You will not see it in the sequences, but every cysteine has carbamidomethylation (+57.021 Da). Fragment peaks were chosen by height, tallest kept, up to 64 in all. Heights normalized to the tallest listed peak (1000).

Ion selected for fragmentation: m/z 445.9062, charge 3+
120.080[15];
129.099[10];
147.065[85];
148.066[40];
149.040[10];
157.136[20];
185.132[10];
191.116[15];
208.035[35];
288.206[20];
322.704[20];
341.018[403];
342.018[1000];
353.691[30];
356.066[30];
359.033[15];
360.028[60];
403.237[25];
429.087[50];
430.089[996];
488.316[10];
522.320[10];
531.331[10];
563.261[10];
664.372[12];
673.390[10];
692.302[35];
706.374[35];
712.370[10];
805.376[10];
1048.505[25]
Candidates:
1. GSFRDELKDLR (confidence 0.90)
Modifications: none
Theoretical neutral mass: 1334.6943 Da
Precursor mass error: +1.9 ppm
Cleavages seen: 5 of 10
Precursor neutral mass: 1334.697 Da
Peak annotations: 120.080 [F immonium] | 288.206 [y2] | 322.704 [y5 2+] | 403.237 [y3] | 531.331 [y4] | 563.261 [b5] | 692.302 [b6] | 805.376 [b7] | 1048.505 [b9]

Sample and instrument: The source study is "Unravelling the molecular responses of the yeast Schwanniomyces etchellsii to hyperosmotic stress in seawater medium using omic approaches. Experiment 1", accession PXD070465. The proteins were cleaved with trypsin. Acquired on TripleTOF 6600+.